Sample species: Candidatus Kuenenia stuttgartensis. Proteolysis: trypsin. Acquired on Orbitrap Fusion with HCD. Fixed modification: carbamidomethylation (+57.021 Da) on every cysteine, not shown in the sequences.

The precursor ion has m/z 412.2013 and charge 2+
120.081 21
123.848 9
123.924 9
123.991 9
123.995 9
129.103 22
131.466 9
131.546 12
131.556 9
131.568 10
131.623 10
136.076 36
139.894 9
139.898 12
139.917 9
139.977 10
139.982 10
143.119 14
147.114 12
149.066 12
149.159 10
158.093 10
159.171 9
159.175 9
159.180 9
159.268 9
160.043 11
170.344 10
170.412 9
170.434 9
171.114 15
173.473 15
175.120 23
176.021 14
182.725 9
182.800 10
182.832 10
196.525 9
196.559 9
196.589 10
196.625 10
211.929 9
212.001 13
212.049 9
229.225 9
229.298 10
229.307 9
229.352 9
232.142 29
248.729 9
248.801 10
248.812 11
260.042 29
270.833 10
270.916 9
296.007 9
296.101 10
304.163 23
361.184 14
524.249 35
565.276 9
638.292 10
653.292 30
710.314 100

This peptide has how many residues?
7 residues.

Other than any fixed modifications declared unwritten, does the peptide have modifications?
None to report.

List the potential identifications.
  LGEYEGR: 99%

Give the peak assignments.
710.314 = y6, 136.076 = Imm-Y, 524.249 = y4, 653.292 = y5, 232.142 = y2, 175.120 = y1, 171.114 = b2, 143.119 = a2, 361.184 = y3, 158.093 = y1-NH3

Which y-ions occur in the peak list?
y1, y2, y3, y4, y5 and y6.